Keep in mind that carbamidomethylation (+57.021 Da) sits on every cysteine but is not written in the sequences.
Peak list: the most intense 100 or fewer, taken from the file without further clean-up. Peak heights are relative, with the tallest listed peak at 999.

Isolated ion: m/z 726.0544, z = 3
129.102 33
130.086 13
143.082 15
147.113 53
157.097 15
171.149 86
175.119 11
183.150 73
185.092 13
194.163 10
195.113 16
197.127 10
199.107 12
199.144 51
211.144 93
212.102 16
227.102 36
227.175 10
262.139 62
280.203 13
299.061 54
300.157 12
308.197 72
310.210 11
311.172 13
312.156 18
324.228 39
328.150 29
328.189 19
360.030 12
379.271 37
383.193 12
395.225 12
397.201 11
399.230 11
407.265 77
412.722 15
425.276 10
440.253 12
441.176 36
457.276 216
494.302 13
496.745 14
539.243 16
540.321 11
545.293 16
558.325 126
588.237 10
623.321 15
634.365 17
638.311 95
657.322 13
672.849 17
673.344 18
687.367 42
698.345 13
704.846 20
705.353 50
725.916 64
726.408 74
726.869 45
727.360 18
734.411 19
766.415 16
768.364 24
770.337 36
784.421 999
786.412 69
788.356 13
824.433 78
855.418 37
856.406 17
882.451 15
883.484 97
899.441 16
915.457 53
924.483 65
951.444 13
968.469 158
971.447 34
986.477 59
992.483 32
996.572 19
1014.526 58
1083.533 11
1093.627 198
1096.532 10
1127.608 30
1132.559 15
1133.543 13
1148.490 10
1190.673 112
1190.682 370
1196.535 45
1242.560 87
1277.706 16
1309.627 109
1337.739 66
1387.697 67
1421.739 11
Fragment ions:
y1	147.113
y4	457.276
y5	558.325
y6	687.367
y7	784.421
y8	883.484
y9	996.572
y10	1093.627
y11	1190.682
y12	1277.706
b2	199.144
b3	328.189
b7	657.322
b9	899.441
b10	986.477
b11	1083.533
y1-18	129.102
y1-17	130.086
y4-17	440.253
y5-18	540.321
y7-18	766.415
b10-18	968.469
a2	171.149
int(SP-28)	157.097
int(PL-28)	183.150
int(SP)	185.092
int(PP)	195.113
int(VP)	197.127
int(TP)	199.107
int(PL)	211.144
int(PN)	212.102
int(PE)	227.102
int(VEA)	300.157
int(PPL)	308.197
int(PLV)	310.210
int(PNV)	311.172
int(PET)	328.150
int(PPLV)	407.265
int(PETPN)	539.243
int(PETPNV)	638.311
Sequence: VVEAGNSEISPPLVPETPNVK
Confidence in the match: 0.99
Modifications: none | Formula: C96H158N24O33 | Theoretical neutral mass: 2175.1423 Da | Mass error: -0.4 ppm | Share of listed intensity explained: 63% | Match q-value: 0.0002 | Taxon: Trichoplusia ni | Precursor neutral mass: 2175.141 Da | Order not shown by the fragments: A4-S7, E8-I9, P18-V20

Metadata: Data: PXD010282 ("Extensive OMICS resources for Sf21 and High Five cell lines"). Species listed for the study: Spodoptera frugiperda and Trichoplusia ni. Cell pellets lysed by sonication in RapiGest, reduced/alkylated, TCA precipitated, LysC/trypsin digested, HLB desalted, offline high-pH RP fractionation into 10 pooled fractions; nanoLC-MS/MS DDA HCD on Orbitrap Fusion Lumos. Conditions of this sample: strain: High Five; material: cells; extract: tryptic peptides, high pH reversed-phase prefractionated; method: MaxQuant Andromeda peak list, HCD FTMS. Proteolytic enzyme: trypsin. Processing: isotope clusters collapsed and converted to charge 1; other peaks left as measured.